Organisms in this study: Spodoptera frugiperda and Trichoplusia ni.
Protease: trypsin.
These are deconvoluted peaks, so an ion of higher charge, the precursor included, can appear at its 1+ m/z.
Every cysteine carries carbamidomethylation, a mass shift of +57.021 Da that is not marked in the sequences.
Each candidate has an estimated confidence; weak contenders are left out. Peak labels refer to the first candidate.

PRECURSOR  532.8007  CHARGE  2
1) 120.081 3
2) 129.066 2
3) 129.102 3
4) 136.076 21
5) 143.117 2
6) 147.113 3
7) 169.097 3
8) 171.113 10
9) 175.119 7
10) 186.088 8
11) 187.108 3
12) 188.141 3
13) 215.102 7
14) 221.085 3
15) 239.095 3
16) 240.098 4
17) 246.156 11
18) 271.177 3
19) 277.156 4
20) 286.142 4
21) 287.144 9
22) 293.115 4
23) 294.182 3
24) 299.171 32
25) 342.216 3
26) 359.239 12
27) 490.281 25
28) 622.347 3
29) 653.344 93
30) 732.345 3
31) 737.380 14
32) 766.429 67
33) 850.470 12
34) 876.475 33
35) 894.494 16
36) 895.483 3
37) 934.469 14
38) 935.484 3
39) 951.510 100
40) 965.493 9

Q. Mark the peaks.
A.
175.119  y1
246.156  y2
359.239  y3
490.281  y4
653.344  y5
766.429  y6
894.494  y7
951.510  y8
171.113  b2
299.171  b3
342.216  y3-NH3
143.117  a2
271.177  a3
186.088  GQ internal
277.156  LY internal
136.076  immonium Y

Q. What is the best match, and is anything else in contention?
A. IGQLYMIAR
ID confidence: very strong

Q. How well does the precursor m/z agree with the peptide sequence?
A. m/z (calc) = 532.7997; error = +1.9 ppm.

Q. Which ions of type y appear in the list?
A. y1, y2, y3, y4, y5, y6, y7 and y8.

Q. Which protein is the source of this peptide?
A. Cytoplasmic phosphatidylinositol transfer protein 1 (LOC118268998, A0A2H1V1D9, Spodoptera frugiperda), residues 20 to 28 (other genes whose proteins hold it: 1).